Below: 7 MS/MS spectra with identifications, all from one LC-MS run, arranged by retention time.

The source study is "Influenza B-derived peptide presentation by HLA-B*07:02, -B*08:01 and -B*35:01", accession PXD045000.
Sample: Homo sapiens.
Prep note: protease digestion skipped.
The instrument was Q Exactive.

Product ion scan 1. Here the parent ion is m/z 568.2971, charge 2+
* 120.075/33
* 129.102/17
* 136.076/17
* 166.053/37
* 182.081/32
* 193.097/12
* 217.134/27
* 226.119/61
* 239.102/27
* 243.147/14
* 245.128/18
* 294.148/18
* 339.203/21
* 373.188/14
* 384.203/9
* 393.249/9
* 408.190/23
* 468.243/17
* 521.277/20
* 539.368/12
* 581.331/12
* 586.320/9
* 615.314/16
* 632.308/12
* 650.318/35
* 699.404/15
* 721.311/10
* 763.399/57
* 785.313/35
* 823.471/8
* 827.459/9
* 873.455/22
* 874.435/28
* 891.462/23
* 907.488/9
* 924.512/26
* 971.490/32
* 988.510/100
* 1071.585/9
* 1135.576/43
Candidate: FPQIEINKM[Oxidation]
Conf.: very strong, 99%
Alternatives: n/a
Molecular formula: C51H82N12O15S
Error: +4.7 ppm
Backbone bonds with an ion: 8 of 8
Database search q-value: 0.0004
Taxon: Homo sapiens
Matched peaks: y8 (988.51) | int. PQ (226.12) | y6 (763.40) | parent (1135.58) | y1 (166.05) | y5 (650.32) | y8-NH3 (971.49) | y7-NH3 (874.44) | a2 (217.13) | y8-CH4SO (924.51) | y3 (408.19) | y7 (891.46) | y7-H2O (873.46) | int. PQI (339.20) | y4 (521.28) | y2 (294.15) | b2 (245.13) | int. PQIE (468.24) | b5 (615.31) | y6-CH4SO (699.40) | b3 (373.19) | int. NK (243.15) | y5-H2O (632.31) | int. PQIEI (581.33) | y5-CH4SO (586.32) | y7-CH4SO (827.46)

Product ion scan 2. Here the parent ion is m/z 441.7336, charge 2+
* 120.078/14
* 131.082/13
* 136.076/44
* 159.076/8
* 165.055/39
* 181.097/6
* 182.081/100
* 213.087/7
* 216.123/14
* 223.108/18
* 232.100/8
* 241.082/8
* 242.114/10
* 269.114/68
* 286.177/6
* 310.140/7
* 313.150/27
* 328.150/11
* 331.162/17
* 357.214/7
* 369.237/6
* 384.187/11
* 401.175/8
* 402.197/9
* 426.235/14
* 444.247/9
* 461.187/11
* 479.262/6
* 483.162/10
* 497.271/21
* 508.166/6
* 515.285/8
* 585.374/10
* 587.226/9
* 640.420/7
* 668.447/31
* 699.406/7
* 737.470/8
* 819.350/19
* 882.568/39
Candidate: SATAIAVSY
Conf.: very strong, 99%
Alternatives: n/a
Molecular formula: C39H63N9O14
Error: +3.6 ppm
Backbone bonds with an ion: 6 of 8
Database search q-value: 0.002
Taxon: Homo sapiens
Matched peaks: y1 (182.08) | y2 (269.11) | imm Y (136.08) | b4-H2O (313.15) | b6-H2O (497.27) | b4 (331.16) | b5-H2O (426.24) | a2 (131.08) | b3-H2O (242.11) | b5 (444.25) | b2 (159.08) | b6 (515.29) | int. ATAI (357.21) | int. TAI (286.18)

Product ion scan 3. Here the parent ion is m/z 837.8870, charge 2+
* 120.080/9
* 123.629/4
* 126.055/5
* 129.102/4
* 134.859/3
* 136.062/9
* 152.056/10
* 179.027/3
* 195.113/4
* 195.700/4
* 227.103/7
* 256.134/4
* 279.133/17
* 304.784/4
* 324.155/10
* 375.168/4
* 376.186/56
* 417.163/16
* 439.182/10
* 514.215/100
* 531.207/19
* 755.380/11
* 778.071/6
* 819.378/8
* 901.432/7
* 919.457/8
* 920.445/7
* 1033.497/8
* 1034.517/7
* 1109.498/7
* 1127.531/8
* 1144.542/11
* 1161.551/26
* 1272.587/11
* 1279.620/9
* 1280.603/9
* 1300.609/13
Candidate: [Acetyl]-TGSNEFKLNQPPEDG
Conf.: strong, 90%
Alternatives: n/a
Molecular formula: C71H107N19O28
Error: +3.7 ppm
Backbone bonds with an ion: 5 of 14
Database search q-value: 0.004
Taxon: Homo sapiens
Matched peaks: y5 (514.22) | b10 (1161.55) | b5 (531.21) | y4 (417.16) | int. PPE (324.16) | int. PPED (439.18) | imm F (120.08) | b8 (919.46) | y10-NH3 (1127.53) | b9 (1033.50) | int. PE (227.10) | b8-H2O (901.43) | int. PP (195.11)

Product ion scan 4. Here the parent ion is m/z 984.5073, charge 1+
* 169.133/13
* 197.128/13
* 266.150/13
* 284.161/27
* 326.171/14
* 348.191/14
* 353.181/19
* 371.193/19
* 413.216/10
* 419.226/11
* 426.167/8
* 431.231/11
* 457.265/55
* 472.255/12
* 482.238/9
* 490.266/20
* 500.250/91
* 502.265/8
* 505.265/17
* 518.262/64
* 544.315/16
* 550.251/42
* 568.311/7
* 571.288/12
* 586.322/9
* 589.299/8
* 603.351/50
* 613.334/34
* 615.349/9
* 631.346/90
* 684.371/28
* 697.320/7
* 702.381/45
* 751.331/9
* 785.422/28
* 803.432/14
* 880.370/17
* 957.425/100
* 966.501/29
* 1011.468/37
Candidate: SPVSFIATY
Conf.: very strong, 99%
Alternatives: n/a
Molecular formula: C47H69N9O14
Error: +3.7 ppm
Backbone bonds with an ion: 6 of 8
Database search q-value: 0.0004
Taxon: Homo sapiens
Matched peaks: b5-H2O (500.25) | b6 (631.35) | b5 (518.26) | a6 (603.35) | b7 (702.38) | b6-H2O (613.33) | parent-H2O (966.50) | b8-H2O (785.42) | b7-H2O (684.37) | b3 (284.16) | a5 (490.27) | b4-H2O (353.18) | b4 (371.19) | int. PVSFI (544.32) | b8 (803.43) | int. SFI (348.19) | int. PV-CO (169.13) | int. PV (197.13) | int. SFIA (419.23) | int. PVSF (431.23) | int. PVSFIA (615.35)

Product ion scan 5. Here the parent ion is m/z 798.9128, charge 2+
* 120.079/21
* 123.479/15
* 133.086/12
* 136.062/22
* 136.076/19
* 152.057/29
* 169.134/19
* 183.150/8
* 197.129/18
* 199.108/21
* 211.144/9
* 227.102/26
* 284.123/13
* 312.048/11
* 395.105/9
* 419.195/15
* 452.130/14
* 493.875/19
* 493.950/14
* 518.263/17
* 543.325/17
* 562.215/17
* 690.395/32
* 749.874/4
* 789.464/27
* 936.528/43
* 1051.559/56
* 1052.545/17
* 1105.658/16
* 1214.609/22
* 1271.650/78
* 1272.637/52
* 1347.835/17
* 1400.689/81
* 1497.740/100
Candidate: VPEGYDFVFRPISA
Conf.: very strong, 99%
Alternatives: n/a
Molecular formula: C76H109N17O21
Error: +7.9 ppm
Backbone bonds with an ion: 8 of 13
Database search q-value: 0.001
Taxon: Homo sapiens
Matched peaks: y13 (1497.74) | y12 (1400.69) | y11 (1271.65) | y9 (1051.56) | y8 (936.53) | y6 (690.40) | y7 (789.46) | int. PE (227.10) | imm F (120.08) | int. PE-CO (199.11) | imm Y (136.08) | a2 (169.13) | b2 (197.13) | int. PEGYD (562.22) | y5 (543.33) | int. PEG (284.12) | int. PI (211.14) | int. PI-CO (183.15)

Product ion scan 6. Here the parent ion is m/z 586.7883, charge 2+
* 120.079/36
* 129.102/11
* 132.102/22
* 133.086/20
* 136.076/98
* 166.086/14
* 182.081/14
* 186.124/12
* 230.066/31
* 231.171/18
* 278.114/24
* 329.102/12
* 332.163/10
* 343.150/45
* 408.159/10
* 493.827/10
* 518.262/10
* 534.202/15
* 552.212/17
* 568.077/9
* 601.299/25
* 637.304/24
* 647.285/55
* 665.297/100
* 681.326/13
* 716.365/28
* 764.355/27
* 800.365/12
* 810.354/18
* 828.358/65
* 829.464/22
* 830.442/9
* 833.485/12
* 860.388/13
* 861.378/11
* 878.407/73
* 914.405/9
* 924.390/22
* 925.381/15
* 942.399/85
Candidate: M[Oxidation]PYGSLYNVL
Conf.: very strong, 99%
Alternatives: n/a
Molecular formula: C54H81N11O16S
Error: +3.2 ppm
Backbone bonds with an ion: 6 of 9
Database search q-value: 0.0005
Taxon: Homo sapiens
Matched peaks: b6 (665.30) | imm Y (136.08) | b8 (942.40) | b8-CH4SO (878.41) | b7 (828.36) | b6-H2O (647.29) | b6-CH4SO (601.30) | int. YN (278.11) | a6 (637.30) | y1 (132.10) | b8-H2O (924.39) | b7-H2O (810.35) | y2 (231.17) | b5 (552.21) | b8-NH3 (925.38) | b5-H2O (534.20) | int. PYGSLY (681.33) | a7 (800.37) | b3 (408.16) | int. PYGSL (518.26) | a8 (914.41)

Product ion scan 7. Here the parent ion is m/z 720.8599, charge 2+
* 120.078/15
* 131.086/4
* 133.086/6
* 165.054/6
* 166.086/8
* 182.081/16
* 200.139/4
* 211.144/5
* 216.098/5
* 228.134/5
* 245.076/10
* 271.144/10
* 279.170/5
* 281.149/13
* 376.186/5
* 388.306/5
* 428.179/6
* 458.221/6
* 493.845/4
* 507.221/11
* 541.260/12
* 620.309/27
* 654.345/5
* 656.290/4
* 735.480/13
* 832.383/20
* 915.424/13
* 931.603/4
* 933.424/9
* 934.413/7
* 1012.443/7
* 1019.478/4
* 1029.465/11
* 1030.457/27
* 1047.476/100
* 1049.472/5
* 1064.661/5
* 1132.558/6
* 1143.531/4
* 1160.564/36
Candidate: LPFFDPDTNIVY
Conf.: very strong, 99%
Alternatives: n/a
Molecular formula: C70H97N13O20
Error: +5.5 ppm
Backbone bonds with an ion: 7 of 11
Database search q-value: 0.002
Taxon: Homo sapiens
Matched peaks: b9 (1047.48) | b10 (1160.56) | b9-NH3 (1030.46) | b5 (620.31) | b7 (832.38) | y1 (182.08) | imm F (120.08) | y2 (281.15) | b8-H2O (915.42) | int. PDTNI (541.26) | int. PFFD (507.22) | b9-H2O (1029.47) | b8 (933.42) | int. PDTN (428.18) | int. TN (216.10) | b2 (211.14) | int. NI (228.13) | a9 (1019.48) | int. NI-CO (200.14) | b10-NH3 (1143.53)